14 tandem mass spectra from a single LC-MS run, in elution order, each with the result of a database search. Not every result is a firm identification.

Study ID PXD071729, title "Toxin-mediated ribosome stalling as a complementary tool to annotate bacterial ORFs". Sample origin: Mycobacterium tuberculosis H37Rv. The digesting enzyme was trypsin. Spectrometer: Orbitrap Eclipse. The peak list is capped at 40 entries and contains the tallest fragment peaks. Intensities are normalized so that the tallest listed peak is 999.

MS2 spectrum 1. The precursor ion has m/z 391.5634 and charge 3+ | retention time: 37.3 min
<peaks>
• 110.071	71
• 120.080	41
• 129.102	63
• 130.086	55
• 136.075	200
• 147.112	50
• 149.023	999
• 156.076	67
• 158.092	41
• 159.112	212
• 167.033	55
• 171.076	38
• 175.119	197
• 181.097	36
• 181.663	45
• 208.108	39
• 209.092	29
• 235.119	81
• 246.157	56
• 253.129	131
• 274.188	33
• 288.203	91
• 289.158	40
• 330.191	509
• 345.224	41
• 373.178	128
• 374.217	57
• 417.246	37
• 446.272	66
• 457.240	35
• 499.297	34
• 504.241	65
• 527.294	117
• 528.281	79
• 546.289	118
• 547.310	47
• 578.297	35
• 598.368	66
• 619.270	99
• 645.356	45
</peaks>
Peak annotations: 175.119 = y1, 274.188 = y2, 345.224 = y3, 446.272 = y4, 527.294 = b5, 158.092 = y1-NH3, 499.297 = a5
Call: IREAGVTTAVR (confidence 0.90)
Likely interfering peptide: AKGEAAVEEIR [z=3] - 288.203 = y2, 417.246 = y3, 457.240 = b5, 528.281 = b6, 546.289 = y4, 645.356 = y5

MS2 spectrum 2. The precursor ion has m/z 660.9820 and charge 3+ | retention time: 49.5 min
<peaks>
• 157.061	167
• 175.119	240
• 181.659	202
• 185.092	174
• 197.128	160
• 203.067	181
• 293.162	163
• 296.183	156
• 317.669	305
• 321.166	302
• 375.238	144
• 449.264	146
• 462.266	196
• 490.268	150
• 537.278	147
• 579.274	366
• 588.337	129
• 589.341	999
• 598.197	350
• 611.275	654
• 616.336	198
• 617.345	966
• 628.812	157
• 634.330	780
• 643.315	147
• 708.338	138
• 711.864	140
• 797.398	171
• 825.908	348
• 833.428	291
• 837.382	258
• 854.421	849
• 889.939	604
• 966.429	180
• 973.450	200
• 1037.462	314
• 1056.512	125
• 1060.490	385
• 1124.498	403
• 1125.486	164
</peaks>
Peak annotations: 175.119 = y1, 537.278 = y5, 634.330 = y6, 317.669 = y6++, 833.428 = y9, 711.864 = y15++, 797.398 = y17++, 825.908 = y18++, 854.421 = y19++, 889.939 = y20++, 203.067 = b2
Call: SDAGGGNYRGGGVGAAPGTGFR (confidence 0.90)
Likely interfering peptide: VPSAEEM[Oxidation]ADSLR [z=2] - 197.128 = b2, 375.238 = y3, 708.338 = y6, 837.382 = y7, 1037.462 = y9, 1124.498 = y10

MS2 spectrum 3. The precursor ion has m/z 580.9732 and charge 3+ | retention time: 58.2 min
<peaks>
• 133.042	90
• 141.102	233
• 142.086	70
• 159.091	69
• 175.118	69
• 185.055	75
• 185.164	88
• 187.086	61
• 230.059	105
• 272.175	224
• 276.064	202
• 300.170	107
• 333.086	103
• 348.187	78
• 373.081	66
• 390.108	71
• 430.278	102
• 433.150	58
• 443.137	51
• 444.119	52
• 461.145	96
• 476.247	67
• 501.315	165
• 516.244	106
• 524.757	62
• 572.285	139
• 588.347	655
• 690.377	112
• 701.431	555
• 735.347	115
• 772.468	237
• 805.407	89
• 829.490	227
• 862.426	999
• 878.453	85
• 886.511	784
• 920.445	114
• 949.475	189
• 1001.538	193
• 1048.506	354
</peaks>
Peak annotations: 175.118 = y1, 272.175 = y2, 805.407 = y15-H2O++
Call: LATNDDHPPLAQVPPR (confidence 0.60)
Likely interfering peptide: IWGDTLQSNK [z=2] - 300.170 = b2, 348.187 = y3, 476.247 = y4, 690.377 = y6, 862.426 = y8, 1048.506 = y9

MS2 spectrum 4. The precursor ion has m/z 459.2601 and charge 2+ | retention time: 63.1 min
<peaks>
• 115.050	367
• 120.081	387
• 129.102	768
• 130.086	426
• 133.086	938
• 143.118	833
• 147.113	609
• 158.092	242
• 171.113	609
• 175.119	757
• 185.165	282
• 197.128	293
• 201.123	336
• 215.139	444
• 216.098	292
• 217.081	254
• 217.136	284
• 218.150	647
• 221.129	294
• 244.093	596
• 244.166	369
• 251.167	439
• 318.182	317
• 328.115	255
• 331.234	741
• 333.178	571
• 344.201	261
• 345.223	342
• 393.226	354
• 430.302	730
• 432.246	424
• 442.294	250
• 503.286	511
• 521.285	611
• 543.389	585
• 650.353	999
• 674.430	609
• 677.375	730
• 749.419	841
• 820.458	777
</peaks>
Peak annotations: 147.113 = y1, 218.150 = y2, 331.234 = y3, 430.302 = y4, 543.389 = y5, 674.430 = y6, 115.050 = b2, 244.093 = b3, 129.102 = y1-H2O, 130.086 = y1-NH3, 201.123 = y2-NH3, 216.098 = a3, 344.201 = int. MIV
Call: GGEMIVLAK (confidence 0.99)

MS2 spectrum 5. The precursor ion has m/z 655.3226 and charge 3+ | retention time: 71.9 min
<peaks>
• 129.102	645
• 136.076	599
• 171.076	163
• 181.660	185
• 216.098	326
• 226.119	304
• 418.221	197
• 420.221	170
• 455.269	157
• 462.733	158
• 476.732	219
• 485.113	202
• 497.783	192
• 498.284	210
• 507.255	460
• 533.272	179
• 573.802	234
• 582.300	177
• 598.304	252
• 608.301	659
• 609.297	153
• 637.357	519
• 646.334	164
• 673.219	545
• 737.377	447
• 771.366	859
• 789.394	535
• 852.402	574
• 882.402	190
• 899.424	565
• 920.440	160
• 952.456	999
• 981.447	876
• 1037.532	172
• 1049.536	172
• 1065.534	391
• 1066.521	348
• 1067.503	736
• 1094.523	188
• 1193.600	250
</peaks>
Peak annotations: 420.221 = y4, 507.255 = y5, 608.301 = y6, 771.366 = y7, 899.424 = y8, 789.394 = b7, 952.456 = b8, 476.732 = b8++, 1065.534 = b9, 533.272 = b9++, 1193.600 = b10, 882.402 = y8-NH3, 136.076 = Y immonium
Call: FERPSTAYLQYTSGSTR (confidence 0.90)

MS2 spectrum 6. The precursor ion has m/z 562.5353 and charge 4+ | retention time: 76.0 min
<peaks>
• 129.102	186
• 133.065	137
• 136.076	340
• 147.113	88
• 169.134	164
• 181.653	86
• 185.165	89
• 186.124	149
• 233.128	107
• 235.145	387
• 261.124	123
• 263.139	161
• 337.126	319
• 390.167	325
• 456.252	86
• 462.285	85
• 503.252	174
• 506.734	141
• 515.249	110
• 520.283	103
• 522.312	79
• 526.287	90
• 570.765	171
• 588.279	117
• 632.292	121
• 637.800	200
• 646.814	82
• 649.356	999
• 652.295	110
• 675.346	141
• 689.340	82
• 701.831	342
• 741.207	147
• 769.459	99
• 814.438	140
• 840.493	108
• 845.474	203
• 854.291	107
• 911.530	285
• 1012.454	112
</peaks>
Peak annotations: 147.113 = y1, 649.356 = y5, 845.474 = y7, 263.139 = b2, 637.800 = b12++, 701.831 = b13++, 129.102 = y1-H2O, 235.145 = a2, 390.167 = int. PYE, 503.252 = int. PYEL, 136.076 = Y immonium
Call: VYAGPEHPHSAQQPVPYELK (confidence 0.90)

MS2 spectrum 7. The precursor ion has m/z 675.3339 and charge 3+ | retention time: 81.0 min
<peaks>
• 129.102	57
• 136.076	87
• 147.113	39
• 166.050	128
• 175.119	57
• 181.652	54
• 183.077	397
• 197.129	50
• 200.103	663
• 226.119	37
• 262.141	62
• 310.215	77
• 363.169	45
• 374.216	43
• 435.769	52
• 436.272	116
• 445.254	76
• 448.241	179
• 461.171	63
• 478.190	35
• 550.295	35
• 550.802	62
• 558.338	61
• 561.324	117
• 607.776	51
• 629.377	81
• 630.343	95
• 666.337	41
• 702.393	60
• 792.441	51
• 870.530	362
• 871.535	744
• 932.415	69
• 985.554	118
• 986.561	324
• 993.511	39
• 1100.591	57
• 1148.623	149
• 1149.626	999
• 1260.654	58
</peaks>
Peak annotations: 175.119 = y1, 374.216 = y4, 445.254 = y5, 558.338 = y6, 629.377 = y7, 792.441 = y8, 993.511 = y10, 932.415 = b9, 136.076 = Y immonium
Call: TPGNGQVYDVNSYALAAAGR (confidence 0.90)
Likely interfering peptide: AQYDPVLLSVDK [z=2] - 147.113 = y1, 200.103 = b2, 262.141 = y2, 363.169 = b3, 448.241 = y4, 561.324 = y5, 870.530 = y8, 1148.623 = y10

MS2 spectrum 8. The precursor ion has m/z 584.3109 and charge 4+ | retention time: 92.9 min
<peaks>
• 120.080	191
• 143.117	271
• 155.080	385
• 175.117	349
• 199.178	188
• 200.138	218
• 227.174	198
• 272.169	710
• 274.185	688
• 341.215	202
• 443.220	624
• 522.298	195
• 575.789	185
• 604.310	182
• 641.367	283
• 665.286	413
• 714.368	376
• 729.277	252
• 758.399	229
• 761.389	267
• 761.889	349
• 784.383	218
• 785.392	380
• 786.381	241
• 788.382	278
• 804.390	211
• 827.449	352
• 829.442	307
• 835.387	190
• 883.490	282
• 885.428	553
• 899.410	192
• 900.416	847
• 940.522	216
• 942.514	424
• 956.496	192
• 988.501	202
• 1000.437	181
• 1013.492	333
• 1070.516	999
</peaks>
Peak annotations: 175.117 = y1, 272.169 = y2, 604.310 = y11++, 714.368 = b7, 761.389 = b15++, 788.382 = b16-NH3++, 143.117 = a2, 761.889 = b15++ 13C
Call: AVAIEETVSQVTGVHAVHAYPR (confidence 0.60)

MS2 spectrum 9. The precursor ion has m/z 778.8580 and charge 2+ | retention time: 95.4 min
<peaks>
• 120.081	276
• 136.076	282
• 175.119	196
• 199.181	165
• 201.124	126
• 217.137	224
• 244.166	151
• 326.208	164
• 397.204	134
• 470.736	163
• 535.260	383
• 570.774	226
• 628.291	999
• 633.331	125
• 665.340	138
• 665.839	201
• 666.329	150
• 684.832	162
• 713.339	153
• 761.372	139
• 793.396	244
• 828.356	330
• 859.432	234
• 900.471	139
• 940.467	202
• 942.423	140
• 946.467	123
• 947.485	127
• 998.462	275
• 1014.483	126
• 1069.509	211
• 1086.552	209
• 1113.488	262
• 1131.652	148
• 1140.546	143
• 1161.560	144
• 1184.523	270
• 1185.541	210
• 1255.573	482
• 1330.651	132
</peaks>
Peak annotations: 828.356 = y6, 998.462 = y8, 1113.488 = y9, 1184.523 = y10, 713.339 = y12++, 217.137 = a2, 120.081 = F immonium
Call: MLQADGIFFREDD (confidence 0.90)
Likely interfering peptide: HRLEEGAFEADLGL [z=2] - 665.340 = b5, 793.396 = b7, 940.467 = b8, 1069.509 = b9, 1140.546 = b10, 1255.573 = b11

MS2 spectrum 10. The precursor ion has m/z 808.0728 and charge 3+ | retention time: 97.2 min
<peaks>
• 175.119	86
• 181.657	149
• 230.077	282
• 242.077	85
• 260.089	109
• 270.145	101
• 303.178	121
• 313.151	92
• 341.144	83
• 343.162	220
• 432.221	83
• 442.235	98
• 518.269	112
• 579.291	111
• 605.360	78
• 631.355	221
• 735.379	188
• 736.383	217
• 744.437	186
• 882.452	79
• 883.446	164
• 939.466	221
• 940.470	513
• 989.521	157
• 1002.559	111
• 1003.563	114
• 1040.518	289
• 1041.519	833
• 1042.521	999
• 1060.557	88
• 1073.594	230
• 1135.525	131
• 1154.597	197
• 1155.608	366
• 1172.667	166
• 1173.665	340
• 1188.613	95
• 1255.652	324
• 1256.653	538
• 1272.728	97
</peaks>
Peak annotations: 175.119 = y1, 303.178 = y3, 518.269 = y5, 631.355 = y6, 744.437 = y7, 989.521 = y9, 1060.557 = y10, 1188.613 = y12, 313.151 = b4, 1135.525 = b12
Call: SAGPPPVVDADEVGAANMILTNGAR (confidence 0.90)
Likely interfering peptide: GDSVTITGFGVFEQR [z=2] - 260.089 = b3, 432.221 = y3, 579.291 = y4, 735.379 = y6, 882.452 = y7, 939.466 = y8, 1040.518 = y9

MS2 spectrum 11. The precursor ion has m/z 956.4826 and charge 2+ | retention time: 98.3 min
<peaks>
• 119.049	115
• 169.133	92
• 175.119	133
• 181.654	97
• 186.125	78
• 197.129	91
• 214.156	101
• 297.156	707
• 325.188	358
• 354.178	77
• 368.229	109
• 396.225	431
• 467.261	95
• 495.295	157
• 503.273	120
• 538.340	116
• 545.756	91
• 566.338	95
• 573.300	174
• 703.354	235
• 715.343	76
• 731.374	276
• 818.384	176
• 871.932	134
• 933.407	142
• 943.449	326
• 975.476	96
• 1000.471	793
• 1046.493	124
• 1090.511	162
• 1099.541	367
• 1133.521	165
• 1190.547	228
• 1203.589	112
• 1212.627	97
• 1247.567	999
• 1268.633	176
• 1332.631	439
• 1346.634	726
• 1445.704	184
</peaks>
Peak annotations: 175.119 = y1, 503.273 = y4, 703.354 = y6, 818.384 = y7, 933.407 = y8, 1046.493 = y9, 1133.521 = y10, 1190.547 = y11, 1247.567 = y12, 1346.634 = y13, 1445.704 = y14, 467.261 = b5, 297.156 = int. PAQ, 396.225 = int. PAQV, 495.295 = int. PAQVV
Call: GLPAQVVGGSIDDAEAAWR (confidence 0.99)
Likely interfering peptide: RPSGM[Oxidation]LMSVDLEPVQLVGPDGTPTAER [z=3] - 573.300 = y5, 731.374 = y7, 943.449 = y9, 975.476 = b9, 1000.471 = y10, 1090.511 = b10, 1099.541 = y11, 1203.589 = b11, 1212.627 = y12, 1332.631 = b12

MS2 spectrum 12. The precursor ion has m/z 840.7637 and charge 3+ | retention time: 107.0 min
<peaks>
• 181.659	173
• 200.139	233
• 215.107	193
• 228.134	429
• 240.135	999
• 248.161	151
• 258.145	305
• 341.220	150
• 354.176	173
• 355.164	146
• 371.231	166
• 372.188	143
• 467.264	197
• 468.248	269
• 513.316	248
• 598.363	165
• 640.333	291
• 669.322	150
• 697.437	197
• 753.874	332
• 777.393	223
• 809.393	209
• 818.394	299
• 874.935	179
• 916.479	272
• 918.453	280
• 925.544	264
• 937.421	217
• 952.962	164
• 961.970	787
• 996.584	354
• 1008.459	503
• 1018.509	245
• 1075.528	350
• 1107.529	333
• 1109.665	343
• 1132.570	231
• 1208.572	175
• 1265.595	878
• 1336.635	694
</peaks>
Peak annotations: 248.161 = y2, 640.333 = y6, 777.393 = y7, 937.421 = y8, 1008.459 = y9, 1107.529 = y10, 1208.572 = y11, 1265.595 = y12, 1336.635 = y13, 753.874 = y15++, 818.394 = y16++, 874.935 = y17++, 918.453 = y18++, 961.970 = y19++, 1018.509 = y20++, 1075.528 = y21++, 258.145 = b3, 371.231 = b4, 598.363 = b6, 809.393 = y16-H2O++, 952.962 = y19-H2O++, 240.135 = b3-H2O, 467.264 = b5-H2O, 468.248 = b5-NH3, 200.139 = int. IN-CO, 228.134 = int. IN, 341.220 = int. IIN
Call: GSIINISSIEGLAGTVAC[Carbamidomethyl]HGYTATK (confidence 0.99)
Likely interfering peptide: GDVTTVLAEVALPGAIR [z=2] - 513.316 = y5, 697.437 = y7, 925.544 = y9, 996.584 = y10, 1109.665 = y11

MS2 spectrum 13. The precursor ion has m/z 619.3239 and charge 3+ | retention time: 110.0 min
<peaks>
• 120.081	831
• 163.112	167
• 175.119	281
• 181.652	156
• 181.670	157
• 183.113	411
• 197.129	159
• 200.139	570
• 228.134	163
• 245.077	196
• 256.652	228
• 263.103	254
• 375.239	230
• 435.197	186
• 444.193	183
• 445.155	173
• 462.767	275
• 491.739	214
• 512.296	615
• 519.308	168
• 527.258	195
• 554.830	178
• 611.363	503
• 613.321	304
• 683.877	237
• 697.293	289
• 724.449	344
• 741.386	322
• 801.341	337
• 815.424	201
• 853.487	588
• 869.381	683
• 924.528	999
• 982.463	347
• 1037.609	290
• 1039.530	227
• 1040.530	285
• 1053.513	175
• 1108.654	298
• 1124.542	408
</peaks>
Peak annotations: 175.119 = y1, 375.239 = y3, 512.296 = y4, 256.652 = y4++, 611.363 = y5, 724.449 = y6, 853.487 = y7, 924.528 = y8, 462.767 = y8++, 1037.609 = y9, 519.308 = y9++, 1108.654 = y10, 554.830 = y10++, 683.877 = y12++, 741.386 = y13++, 228.134 = b2, 801.341 = b7-H2O, 200.139 = a2, 613.321 = prec-H2O+++, 245.077 = int. DE, 263.103 = int. FD, 445.155 = int. DEEA, 120.081 = F immonium
Call: QVFDEEALAELVHSIR (confidence 0.99)

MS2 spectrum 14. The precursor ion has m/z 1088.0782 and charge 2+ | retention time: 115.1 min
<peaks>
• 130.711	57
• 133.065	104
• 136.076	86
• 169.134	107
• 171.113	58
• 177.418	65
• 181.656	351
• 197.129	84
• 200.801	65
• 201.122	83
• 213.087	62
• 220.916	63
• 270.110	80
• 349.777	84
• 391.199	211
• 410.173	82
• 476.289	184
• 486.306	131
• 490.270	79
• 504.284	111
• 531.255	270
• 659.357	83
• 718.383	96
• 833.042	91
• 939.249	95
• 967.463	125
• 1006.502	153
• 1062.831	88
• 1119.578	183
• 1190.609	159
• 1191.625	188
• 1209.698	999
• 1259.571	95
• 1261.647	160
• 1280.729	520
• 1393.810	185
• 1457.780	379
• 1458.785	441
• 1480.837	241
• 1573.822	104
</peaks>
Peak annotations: 531.255 = y5, 1006.502 = y9, 1119.578 = y10, 1190.609 = y11, 1261.647 = y12, 1457.780 = y14, 171.113 = b2, 391.199 = b4, 504.284 = b5, 718.383 = b7, 476.289 = a5, 136.076 = Y immonium, 1458.785 = y14 13C
Call: LGYGLVDPVAALTFNIPSGDR (confidence 0.90)